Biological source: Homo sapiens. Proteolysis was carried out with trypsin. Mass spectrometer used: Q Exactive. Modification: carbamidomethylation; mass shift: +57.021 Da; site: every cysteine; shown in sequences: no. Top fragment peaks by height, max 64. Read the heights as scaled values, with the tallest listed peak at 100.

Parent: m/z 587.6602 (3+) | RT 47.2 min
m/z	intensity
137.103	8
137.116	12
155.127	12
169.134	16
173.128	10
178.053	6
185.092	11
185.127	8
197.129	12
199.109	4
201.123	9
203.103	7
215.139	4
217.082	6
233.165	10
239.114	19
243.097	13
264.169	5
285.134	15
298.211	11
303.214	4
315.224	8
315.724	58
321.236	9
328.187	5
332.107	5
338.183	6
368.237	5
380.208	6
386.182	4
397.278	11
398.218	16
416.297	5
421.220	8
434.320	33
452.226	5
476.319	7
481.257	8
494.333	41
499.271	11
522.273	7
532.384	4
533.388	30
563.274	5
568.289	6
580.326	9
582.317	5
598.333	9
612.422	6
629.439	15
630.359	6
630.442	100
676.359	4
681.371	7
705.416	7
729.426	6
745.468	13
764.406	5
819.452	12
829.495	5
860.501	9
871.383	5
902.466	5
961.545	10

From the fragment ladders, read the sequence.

The precursor, m/z 587.6602 with charge state 3+, has neutral mass 1759.959 Da.

The y series goes from the C-terminus, and its starting value is water plus a proton (19.018):
y1 155.127: +136.109 = K(+8.01)
y2 321.236: +166.109 = R(+10.01)
y3 434.320: +113.084 = L/I
y4 533.388: +99.068 = V
y5 630.442: +97.054 = P
y6 745.468: +115.026 = D
y7 860.501: +115.033 = D
y8 961.545: +101.044 = T
Mass difference, last y ion to MH+: 799.42 = a gap of unknown composition

The b ladder begins at 1.007 (a proton) and is read from the N-terminus:
b 398.218: +397.211 = a gap of unknown composition
b 499.271: +101.053 = T
b 598.333: +99.062 = V

Across the two ladders, b 598.333 to the complement of y 961.545: 202.10 = possibly A + M, or T + T

Combined: (397.211 Da)TV(202.10 Da)TDDPVLR[Label:13C(6)15N(4)]K[Label:13C(6)15N(2)]. These steps give only the mass of each gap. I and L are not distinguished.

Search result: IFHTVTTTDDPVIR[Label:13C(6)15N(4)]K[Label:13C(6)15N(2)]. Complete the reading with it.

The gap of 397.211 is IFH, calculated 397.211.
The gap of 202.10 is TT, calculated 202.095.
Whole peptide: calculated 1759.959 Da, measured 1759.959.

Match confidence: high, 99%
Fragment matches: 155.127 (y1), 321.236 (y2), 434.320 (y3), 533.388 (y4), 630.442 (y5), 315.724 (y5++), 745.468 (y6), 860.501 (y7), 961.545 (y8), 582.317 (y10++), 398.218 (b3), 499.271 (b4), 598.333 (b5), 137.116 (y1-H2O), 380.208 (b3-H2O), 481.257 (b4-H2O), 580.326 (b5-H2O), 681.371 (b6-H2O), 233.165 (a2), 169.134 (int. PV-CO), 173.128 (int. TV-CO), 185.092 (int. TT-H2O), 197.129 (int. PV), 201.123 (int. TV), 203.103 (int. TT), 217.082 (int. TD), 239.114 (int. HT), 285.134 (int. FH), 332.107 (int. TDD), 338.183 (int. HTV), 386.182 (int. FHT), 476.319 (int. PVIR[Label:13C(6)15N(4)])